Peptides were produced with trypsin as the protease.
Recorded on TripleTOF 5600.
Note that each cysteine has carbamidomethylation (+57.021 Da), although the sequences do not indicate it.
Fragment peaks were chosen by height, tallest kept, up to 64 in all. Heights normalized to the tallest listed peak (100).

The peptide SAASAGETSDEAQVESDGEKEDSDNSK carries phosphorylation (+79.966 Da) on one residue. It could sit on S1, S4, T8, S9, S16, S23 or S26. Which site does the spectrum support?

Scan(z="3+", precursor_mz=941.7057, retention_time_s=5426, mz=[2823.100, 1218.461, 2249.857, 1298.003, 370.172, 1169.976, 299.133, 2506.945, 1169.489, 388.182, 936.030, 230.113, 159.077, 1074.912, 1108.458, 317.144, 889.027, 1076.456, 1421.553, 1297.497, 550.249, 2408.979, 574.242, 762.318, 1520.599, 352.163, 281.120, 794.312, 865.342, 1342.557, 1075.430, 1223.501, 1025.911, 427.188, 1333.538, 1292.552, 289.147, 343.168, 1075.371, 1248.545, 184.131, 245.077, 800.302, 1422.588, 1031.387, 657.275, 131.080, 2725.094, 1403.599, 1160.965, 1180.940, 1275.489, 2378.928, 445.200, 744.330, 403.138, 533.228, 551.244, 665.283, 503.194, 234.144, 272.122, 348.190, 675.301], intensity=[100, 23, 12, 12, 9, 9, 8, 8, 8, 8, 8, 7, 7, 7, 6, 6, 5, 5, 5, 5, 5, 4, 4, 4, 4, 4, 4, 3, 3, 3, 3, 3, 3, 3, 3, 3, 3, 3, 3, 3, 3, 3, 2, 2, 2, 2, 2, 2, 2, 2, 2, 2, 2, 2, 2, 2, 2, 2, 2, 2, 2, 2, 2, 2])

The evidence from b9+ at 762.318 and y18++ at 1031.387 fits S16 and not S9. S16 accounts for y5+ at 550.249, y7+ at 794.312 and y10+ at 1108.458, which S23 cannot do. Judged by b9+ at 762.318, y18++ at 1031.387 and y19++ at 1074.912, the fit is to S16 and not to T8. It sits on S16: SAASAGETSDEAQVES[Phospho]DGEKEDSDNSK.

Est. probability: 0.95
Fragment assignments: 2823.100: prec+, 1218.461: y22++, 2249.857: y20+, 1298.003: y24++ 13C, 370.172: b5-H2O+, 299.133: b4-H2O+, 2506.945: y23+, 1169.489: y22-H3PO4++, 388.182: b5+, 936.030: prec-NH3+++, 230.113: b3+, 159.077: b2+, 1074.912: y19++, 1108.458: y10+, 317.144: b4+, 1076.456: y20-H3PO4++, 1421.553: y13-H3PO4+, 1297.497: y24++, 550.249: y5+, 2408.979: y23-H3PO4+, 574.242: b7+, 762.318: b9+, 794.312: y7+, 865.342: y15-NH3++, 1223.501: y11+, 1025.911: y19-H3PO4++, 427.188: b6-H2O+, 245.077: internal-DE, 1031.387: y18++, 657.275: b8-H2O+, 131.080: a2+, 1180.940: b23++, 2378.928: y21+, 445.200: b6+, 744.330: b9-H2O+, 533.228: y5-NH3+, 665.283: y6+, 234.144: y2+, 348.190: y3+, 675.301: b8+